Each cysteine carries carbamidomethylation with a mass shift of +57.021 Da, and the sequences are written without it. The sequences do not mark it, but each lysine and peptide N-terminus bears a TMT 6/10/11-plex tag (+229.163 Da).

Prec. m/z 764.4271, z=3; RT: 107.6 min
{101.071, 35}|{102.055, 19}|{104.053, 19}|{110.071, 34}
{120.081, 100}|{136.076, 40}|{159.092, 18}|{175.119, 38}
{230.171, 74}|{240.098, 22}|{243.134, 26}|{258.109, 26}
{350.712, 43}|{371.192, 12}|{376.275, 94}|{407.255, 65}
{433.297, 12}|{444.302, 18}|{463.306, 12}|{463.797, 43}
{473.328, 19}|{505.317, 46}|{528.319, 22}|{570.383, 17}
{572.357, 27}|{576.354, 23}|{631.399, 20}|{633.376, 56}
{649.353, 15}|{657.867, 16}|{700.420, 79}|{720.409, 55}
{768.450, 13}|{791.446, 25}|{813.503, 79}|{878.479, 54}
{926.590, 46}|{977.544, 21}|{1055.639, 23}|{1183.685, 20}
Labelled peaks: Imm-Q at 101.071, Imm-E at 102.055, Imm-M at 104.053, whole tag at 230.171, internal-EQ-H2O at 240.098, internal-LE at 243.134, internal-EQ at 258.109, internal-LEQ at 371.192, y1 at 376.275, b2 at 444.302, y2 at 505.317, b3 at 572.357, y3 at 576.354, y4 at 633.376, b4 at 700.420, y5 at 720.409, y6 at 791.446, b5 at 813.503, y7 at 878.479, b6 at 926.590, y8 at 977.544, b7 at 1055.639, b8 at 1183.685
Best candidate: TIQQLLEQMVSASGAEK
Conf.: 99%
Mods: only the fixed ones; Error: -0.6 ppm; Intensity explained: 63%; Bonds covered: 15 of 16; Protein match: Inter-alpha-trypsin inhibitor heavy chain 4 (ITIH4, A0A8C0M760); Position in protein: 621-637; Measured neutral mass: 2290.259 Da; Specificity: one end was not made by the enzyme

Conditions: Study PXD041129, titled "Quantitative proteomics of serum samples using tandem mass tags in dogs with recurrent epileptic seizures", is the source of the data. The sample analysed here came from Canis lupus. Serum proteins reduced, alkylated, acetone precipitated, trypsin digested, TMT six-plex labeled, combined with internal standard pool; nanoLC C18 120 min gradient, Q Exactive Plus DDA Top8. Sample conditions: material: serum. Digested with trypsin.